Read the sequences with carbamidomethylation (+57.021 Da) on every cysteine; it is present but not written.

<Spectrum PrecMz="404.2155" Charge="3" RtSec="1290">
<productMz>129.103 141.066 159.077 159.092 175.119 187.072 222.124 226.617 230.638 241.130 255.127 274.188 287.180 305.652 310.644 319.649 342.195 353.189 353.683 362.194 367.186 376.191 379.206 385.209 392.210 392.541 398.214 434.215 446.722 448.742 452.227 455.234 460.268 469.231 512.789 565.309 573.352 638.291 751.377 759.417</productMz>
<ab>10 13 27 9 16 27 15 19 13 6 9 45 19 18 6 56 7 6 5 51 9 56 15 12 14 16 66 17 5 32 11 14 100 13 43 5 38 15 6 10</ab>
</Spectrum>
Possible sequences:
1. GEKHGELWVR (prob. 0.99)
PTMs: none
Molecular formula: C54H83N17O15
Monoisotopic mass: 1209.6255 Da
Error: -0.6 ppm
Bond coverage: 9 of 9
Precursor neutral mass: 1209.625 Da
Residues the ladder does not order: none
Ion assignments:
159.077	a2
159.092	immonium W
175.119	y1
187.072	b2
222.124	y3-NH3^2
226.617	b4^2
230.638	y3^2
255.127	b5^2
274.188	y2
287.180	y4^2
310.644	b6-H2O^2
319.649	b6^2
342.195	y8^3
367.186	b7-H2O^2
376.191	b7^2
385.209	y9^3
398.214	precursor-H2O^3
434.215	b4-H2O
448.742	y7^2
452.227	b4
460.268	y3
469.231	b8^2
512.789	y8^2
573.352	y4
638.291	b6
751.377	b7
759.417	y6

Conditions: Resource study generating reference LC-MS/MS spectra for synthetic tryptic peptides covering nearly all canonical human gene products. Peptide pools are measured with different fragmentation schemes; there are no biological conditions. Experimental condition: run type: standard. Tandem mass spectra were obtained by HCD. Source: synthetic peptides.